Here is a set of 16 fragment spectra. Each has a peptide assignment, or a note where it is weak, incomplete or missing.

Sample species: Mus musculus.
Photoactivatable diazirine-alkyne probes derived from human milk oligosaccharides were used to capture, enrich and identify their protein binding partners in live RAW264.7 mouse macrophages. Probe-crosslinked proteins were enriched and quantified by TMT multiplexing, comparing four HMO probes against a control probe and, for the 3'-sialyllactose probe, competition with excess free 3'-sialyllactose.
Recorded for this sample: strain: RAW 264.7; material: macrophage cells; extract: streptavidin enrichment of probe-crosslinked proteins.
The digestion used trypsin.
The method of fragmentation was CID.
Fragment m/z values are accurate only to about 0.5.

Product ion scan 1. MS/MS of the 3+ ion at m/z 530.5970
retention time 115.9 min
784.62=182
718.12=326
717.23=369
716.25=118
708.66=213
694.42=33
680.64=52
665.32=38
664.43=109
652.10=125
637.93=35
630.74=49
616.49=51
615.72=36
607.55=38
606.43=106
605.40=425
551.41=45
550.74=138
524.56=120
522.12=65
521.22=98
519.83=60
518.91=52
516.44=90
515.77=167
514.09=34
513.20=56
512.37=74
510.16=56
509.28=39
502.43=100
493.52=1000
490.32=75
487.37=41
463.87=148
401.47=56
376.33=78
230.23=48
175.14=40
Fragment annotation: 175.14: y1; 664.43: y5; 401.47: y6++; 493.52: y8++; 550.74: y9++; 490.32: b2; 605.40: b3; 463.87: b6++; 521.22: b7++; 652.10: b9++; 708.66: b10++; 606.43: b3 isotope; 665.32: y5 isotope
Potential peptides:
#1 [TMT6plex]-MEDALDNYVIR plus a sodium ion in place of a proton (+21.982 Da), site not determined (confidence 90%)
Protein match: Propionyl-CoA carboxylase alpha chain, mitochondrial (Pcca, Q91ZA3)
Neutral mass: 1588.769 Da

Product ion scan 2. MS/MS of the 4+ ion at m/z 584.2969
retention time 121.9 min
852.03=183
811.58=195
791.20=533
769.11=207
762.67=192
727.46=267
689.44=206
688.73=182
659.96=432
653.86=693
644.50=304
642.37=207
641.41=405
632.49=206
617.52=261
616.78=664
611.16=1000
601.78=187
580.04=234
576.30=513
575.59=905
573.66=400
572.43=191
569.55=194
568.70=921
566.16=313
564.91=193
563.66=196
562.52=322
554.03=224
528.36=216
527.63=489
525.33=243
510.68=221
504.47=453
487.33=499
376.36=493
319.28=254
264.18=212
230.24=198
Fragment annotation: 376.36: y1; 504.47: y2; 632.49: y3; 688.73: y9++; 762.67: y10++; 791.20: y11++; 487.33: b2; 641.41: b4; 811.58: b6; 852.03: b13++; 580.04: p-H2O++++; 642.37: b4 isotope
Potential peptides:
#1 [TMT6plex]-QEPGLGFSFELTEQQK[TMT6plex] + a calcium ion in place of two protons (+37.947 Da) (site open) (confidence 90%)
Protein match: Medium-chain specific acyl-CoA dehydrogenase, mitochondrial (Acadm, P45952)
Neutral mass: 2333.158 Da

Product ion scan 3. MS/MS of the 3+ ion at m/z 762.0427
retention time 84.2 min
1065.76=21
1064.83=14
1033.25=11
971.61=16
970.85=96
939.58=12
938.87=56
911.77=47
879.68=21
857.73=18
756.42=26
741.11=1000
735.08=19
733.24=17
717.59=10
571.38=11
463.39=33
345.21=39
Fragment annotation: 463.39: y2; 970.85: y17++; 345.21: b1; 571.38: b3; 911.77: b16++
Potential peptides:
#1 [TMT6plex]-DPEGQP[Oxidation]GGELMLGGTDSK[TMT6plex] and a sodium ion in place of a proton (+21.982 Da), position not fixed by the fragments (confidence 20%)
#2 [TMT6plex]-DPEGQPGGELM[Oxidation]LGGTDSK[TMT6plex], carrying a sodium ion in place of a proton (+21.982 Da) at an undetermined site (confidence 15%)
The peaks do not settle the modification site.
Neutral mass: 2283.106 Da

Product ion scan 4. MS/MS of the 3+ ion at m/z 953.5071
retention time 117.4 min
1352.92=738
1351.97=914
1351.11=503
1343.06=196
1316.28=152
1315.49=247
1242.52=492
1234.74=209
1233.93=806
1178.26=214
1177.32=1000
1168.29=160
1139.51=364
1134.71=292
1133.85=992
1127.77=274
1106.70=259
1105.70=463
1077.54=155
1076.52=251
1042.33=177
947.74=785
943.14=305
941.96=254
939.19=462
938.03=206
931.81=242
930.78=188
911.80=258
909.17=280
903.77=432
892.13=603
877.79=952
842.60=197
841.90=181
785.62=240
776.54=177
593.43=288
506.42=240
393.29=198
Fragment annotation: 776.54: y5; 1105.70: y8; 1133.85: y21++; 1177.32: y22++; 1233.93: y23++; 393.29: b1; 506.42: b2; 593.43: b3; 785.62: b14++; 841.90: b15++; 1042.33: b19++; 1242.52: b23++; 1168.29: y22-H2O++; 1127.77: a9; 877.79: b16++ or y6; 1106.70: y8 isotope
Potential peptides:
#1 [TMT6plex]-YLSPVSAEGAQGGTIAPMTGTIEK[TMT6plex] with a sodium ion in place of a proton (+21.982 Da) (unlocalised) (confidence 40%)
Neutral mass: 2857.499 Da

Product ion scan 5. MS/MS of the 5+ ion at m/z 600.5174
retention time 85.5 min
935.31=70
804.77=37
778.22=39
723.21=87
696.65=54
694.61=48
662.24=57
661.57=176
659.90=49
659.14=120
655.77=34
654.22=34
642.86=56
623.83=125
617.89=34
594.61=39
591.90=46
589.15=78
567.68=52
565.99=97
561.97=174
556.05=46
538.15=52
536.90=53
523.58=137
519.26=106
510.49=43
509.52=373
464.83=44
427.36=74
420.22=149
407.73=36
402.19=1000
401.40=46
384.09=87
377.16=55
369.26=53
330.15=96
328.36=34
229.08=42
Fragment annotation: 369.26: y3; 509.52: y9++; 565.99: y10++; 659.14: y12++; 694.61: y13++; 723.21: y14++; 561.97: b13+++; 623.83: b15+++; 661.57: b16+++; 402.19: b5-H2O++
Potential peptides:
#1 THQK[TMT6plex]PIIQSEYGADAIPGIHEDPPR (confidence 75%)
Neutral mass: 2997.551 Da

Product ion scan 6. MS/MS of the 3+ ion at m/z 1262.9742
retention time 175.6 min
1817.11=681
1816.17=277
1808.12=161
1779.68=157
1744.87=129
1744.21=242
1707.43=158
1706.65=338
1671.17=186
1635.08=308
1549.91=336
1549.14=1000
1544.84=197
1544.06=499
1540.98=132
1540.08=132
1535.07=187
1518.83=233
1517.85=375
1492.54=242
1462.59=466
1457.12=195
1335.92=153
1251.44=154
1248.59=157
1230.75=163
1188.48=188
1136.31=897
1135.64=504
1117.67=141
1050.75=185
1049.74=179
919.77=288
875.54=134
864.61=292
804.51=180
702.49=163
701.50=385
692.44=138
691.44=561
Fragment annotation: no ion series assigned
Potential peptides: no confident match
Neutral mass: 3785.901 Da

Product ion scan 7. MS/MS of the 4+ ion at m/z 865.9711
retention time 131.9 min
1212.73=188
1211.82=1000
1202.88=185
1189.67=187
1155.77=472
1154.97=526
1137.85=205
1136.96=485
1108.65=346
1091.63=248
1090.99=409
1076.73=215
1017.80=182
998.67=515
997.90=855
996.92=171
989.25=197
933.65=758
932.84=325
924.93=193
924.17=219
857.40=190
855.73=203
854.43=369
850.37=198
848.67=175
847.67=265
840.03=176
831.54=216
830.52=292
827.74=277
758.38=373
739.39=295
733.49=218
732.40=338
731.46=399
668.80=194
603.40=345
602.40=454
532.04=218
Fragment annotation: no ion series assigned
Potential peptides: unknown
Neutral mass: 3459.855 Da

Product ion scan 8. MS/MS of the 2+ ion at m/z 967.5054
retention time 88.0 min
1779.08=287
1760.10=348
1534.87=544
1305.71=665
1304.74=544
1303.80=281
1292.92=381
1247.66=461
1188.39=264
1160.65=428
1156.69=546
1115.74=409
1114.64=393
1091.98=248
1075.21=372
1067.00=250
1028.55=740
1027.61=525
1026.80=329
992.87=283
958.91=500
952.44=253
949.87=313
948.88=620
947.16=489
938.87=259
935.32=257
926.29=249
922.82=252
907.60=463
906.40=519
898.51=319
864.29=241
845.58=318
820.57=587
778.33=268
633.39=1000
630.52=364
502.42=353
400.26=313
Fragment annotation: 906.40: y8; 1247.66: y11; 1304.74: y12; 400.26: b2; 898.51: b7; 1027.61: b8; 1114.64: b9
Potential peptides:
#1 [TMT6plex]-GITQGPDESPSAFLER selected as M+1 (confidence 55%)
Neutral mass: 1932.996 Da (M+1 peak)

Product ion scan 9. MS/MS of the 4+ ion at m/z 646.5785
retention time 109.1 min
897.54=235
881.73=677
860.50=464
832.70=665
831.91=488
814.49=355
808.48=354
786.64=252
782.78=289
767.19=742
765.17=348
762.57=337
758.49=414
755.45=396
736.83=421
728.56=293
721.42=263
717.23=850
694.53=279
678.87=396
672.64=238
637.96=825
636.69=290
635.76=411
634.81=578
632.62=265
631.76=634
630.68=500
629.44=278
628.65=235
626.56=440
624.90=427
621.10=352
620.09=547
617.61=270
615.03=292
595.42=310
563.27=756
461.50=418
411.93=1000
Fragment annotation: 897.54: y7; 672.64: y11++; 831.91: y14++; 881.73: y15++; 595.42: b3; 694.53: b4; 411.93: b5++; 461.50: b6++; 786.64: b12++; 563.27: b8++ or b13+++
Potential peptides:
#1 [TMT6plex]-HVEVQVFGDHHGN[Deamidated]AVYLFER (confidence 85%)
PTMs: a TMT 6/10/11-plex tag on the N-terminus and deamidation on N13
Chemical formula: C115[13C]4H172N31[15N]O33
Intensity explained: 26%
Cleavages seen: 7 of 19
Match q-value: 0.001
Protein match: Methylcrotonoyl-CoA carboxylase subunit alpha, mitochondrial (Mccc1, Q99MR8)
Neutral mass: 2582.285 Da

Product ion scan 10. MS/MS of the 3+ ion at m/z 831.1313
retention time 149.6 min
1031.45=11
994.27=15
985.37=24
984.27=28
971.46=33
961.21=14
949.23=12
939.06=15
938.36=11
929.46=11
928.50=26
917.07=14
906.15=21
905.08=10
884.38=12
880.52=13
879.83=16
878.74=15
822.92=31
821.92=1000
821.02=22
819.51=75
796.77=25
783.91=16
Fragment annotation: no ion series assigned
Potential peptides: unidentified
Neutral mass: 2490.372 Da

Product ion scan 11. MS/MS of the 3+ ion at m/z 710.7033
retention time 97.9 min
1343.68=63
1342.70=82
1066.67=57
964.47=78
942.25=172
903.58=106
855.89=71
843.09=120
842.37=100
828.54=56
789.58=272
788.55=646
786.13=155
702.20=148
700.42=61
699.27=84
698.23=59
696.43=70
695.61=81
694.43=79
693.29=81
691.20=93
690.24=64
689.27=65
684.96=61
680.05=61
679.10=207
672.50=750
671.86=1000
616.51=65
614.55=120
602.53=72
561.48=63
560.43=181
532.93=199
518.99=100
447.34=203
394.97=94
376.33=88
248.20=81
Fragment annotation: 376.33: y1; 447.34: y2; 560.43: y3; 788.55: y5; 394.97: y5++; 903.58: y6; 1066.67: y7; 602.53: y8++; 695.61: y10++; 828.54: b6; 532.93: b8++; 614.55: b9++; 1342.70: b10; 671.86: b10++; 786.13: b12++; 842.37: b13++; 561.48: y3 isotope; 789.58: y5 isotope; 1343.68: b10 isotope
Potential peptides:
#1 [TMT6plex]-Q[Ammonia-loss]GDEVSVHYDPMIAK[TMT6plex] (confidence 70%)
Neutral mass: 2129.088 Da

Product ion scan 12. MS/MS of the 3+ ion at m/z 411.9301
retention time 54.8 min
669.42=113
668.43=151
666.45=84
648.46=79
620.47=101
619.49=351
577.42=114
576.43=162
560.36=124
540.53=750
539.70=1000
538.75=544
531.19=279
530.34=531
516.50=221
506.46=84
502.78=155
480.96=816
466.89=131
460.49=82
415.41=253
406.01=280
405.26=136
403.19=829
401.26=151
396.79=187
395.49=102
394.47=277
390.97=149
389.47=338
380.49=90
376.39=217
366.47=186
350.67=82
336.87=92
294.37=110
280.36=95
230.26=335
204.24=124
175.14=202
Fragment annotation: 376.39: y1; 560.36: y3 or b3
Potential peptides:
#1 [TMT6plex]-SRSLSPK[TMT6plex] selected as M+1 (confidence 35%)
Neutral mass: 1232.768 Da (M+1 peak)

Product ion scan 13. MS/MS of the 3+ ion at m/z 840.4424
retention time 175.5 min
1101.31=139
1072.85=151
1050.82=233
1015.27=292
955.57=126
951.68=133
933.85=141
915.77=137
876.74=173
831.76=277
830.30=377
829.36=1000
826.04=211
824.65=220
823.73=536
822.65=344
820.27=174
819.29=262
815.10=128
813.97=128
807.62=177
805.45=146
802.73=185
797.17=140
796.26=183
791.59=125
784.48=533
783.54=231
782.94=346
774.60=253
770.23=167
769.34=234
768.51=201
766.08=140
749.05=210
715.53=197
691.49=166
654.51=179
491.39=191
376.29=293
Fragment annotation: 376.29: y1; 491.39: y2; 654.51: y3; 769.34: y4; 955.57: y6; 876.74: y13++; 768.51: b6; 782.94: b13++; 933.85: b16++; 1015.27: b17++; 1072.85: b18++; 823.73: b14-H2O++
Potential peptides:
#1 QLESFYIQTLLDIVSDYDK[TMT6plex] (confidence 85%)
PTMs: a TMT 6/10/11-plex tag on K19
Chemical formula: C113[13C]4H180N23[15N]O37
Intensity explained: 30%
Cleavages seen: 6 of 18
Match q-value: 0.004
Protein match: Beta-hexosaminidase subunit alpha (Hexa, P29416)
Neutral mass: 2518.305 Da

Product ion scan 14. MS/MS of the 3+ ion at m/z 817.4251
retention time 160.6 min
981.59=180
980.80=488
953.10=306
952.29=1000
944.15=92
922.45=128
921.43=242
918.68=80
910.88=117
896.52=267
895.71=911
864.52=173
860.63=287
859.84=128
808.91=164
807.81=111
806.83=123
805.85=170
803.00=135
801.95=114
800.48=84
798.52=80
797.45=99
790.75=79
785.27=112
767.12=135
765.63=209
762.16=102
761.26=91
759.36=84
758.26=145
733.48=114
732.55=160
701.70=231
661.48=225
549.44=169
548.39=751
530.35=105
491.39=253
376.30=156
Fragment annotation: 376.30: y1; 491.39: y2; 548.39: y3; 661.48: y4; 732.55: y5; 918.68: y6; 765.63: y12++; 864.52: b6; 921.43: b7; 701.70: b12++; 767.12: b13++; 895.71: b15++; 952.29: b16++; 980.80: b17++; 530.35: y3-H2O; 859.84: y14++ or b14++; 549.44: y3 isotope; 922.45: b7 isotope
Potential peptides:
#1 [TMT6plex]-N[Deamidated]GIAFMGPPSQAMWALGDK[TMT6plex] (confidence 95%)
PTMs: a TMT 6/10/11-plex tag on the N-terminus, deamidation on N1 and a TMT 6/10/11-plex tag on K19
Chemical formula: C105[13C]8H174N24[15N]2O30S2
Intensity explained: 64%
Cleavages seen: 9 of 18
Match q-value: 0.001
Protein match: Acetyl-CoA carboxylase 1 (Acaca, Q5SWU9)
Neutral mass: 2449.253 Da

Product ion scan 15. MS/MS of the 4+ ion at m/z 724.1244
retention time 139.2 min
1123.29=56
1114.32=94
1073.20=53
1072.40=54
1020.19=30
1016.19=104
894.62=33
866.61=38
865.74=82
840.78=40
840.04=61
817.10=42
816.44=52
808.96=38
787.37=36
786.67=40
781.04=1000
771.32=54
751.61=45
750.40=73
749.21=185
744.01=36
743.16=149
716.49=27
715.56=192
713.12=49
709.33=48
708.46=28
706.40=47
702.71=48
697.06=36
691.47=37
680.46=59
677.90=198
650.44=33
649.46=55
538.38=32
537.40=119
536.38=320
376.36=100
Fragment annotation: 376.36: y1; 536.38: y2; 649.46: y3; 749.21: y17+++; 816.44: b11++; 894.62: b13++; 1016.19: b15++; 743.16: b10-H2O++ or y17-H2O+++; 865.74: y13-H2O++ or b12++; 1114.32: b17-H2O++ or y17-NH3++; 537.40: y2 isotope
Potential peptides:
#1 [TMT6plex]-AYWQ[Deamidated]VHMDQLEVGNELTLC[Carbamidomethyl]K[TMT6plex] (confidence 35%)
#2 [TMT6plex]-AYWQVHMDQ[Deamidated]LEVGNELTLC[Carbamidomethyl]K[TMT6plex] (confidence 30%)
#3 [TMT6plex]-AYWQVHMDQLEVGNELTLC[Carbamidomethyl]K[TMT6plex] selected as M+1 (confidence 20%)
Neutral mass: 2892.468 Da

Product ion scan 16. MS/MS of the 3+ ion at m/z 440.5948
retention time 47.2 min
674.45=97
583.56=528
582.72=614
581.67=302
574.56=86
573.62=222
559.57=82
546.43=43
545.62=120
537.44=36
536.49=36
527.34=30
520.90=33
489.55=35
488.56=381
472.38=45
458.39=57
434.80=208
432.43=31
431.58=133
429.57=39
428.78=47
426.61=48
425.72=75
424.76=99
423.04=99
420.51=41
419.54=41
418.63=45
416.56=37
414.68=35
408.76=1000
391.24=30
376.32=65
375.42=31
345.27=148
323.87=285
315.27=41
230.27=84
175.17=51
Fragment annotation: 175.17: y1; 323.87: y3++; 488.56: y6++; 345.27: b1; 458.39: b2; 674.45: b4; 573.62: b6++; 423.04: y5-H2O++; 527.34: b3-H2O; 434.80: p-H2O+++
Potential peptides:
#1 [TMT6plex]-DISENK[TMT6plex]R (confidence 70%)
Neutral mass: 1318.763 Da